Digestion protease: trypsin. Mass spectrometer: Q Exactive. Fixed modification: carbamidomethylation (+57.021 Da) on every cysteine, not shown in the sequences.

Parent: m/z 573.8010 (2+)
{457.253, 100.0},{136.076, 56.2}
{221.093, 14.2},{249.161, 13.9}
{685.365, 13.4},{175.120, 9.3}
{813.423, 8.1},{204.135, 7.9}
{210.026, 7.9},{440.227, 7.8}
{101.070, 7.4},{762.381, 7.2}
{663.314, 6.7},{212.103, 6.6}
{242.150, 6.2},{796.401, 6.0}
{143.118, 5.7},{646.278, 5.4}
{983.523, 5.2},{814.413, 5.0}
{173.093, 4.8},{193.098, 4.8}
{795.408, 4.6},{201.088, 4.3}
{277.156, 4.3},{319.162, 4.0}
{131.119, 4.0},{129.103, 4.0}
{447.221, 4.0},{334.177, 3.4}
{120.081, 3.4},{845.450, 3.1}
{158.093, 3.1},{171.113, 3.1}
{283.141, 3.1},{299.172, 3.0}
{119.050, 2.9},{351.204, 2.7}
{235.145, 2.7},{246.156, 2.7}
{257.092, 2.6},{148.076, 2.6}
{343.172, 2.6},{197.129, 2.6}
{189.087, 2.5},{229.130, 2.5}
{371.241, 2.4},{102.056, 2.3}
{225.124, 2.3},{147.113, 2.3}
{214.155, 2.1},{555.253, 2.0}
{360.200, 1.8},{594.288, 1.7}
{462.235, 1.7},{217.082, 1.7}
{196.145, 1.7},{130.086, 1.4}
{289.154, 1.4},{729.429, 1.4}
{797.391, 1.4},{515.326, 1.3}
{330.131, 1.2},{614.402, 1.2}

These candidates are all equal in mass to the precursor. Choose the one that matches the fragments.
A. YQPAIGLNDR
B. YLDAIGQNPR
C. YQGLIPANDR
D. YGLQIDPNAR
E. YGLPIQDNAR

Best fit: D

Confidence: 99%
Fragment annotation: y4 at 457.253; Imm-Y at 136.076; b2 at 221.093; y6 at 685.365; y1 at 175.120; y7 at 813.423; y4-NH3 at 440.227; Imm-Q at 101.070; int(PN) at 212.103; int(LQ) at 242.150; y7-NH3 at 796.401; int(GL-CO) at 143.118; y9 at 983.523; a2 at 193.098; y7-H2O at 795.408; b3 at 334.177; y1-NH3 at 158.093; int(GL) at 171.113; int(PNA) at 283.141; int(GLQ) at 299.172; y2 at 246.156; y3-NH3 at 343.172; y2-NH3 at 229.130; int(LQ-CO) at 214.155; y5-NH3 at 555.253; y3 at 360.200; b4 at 462.235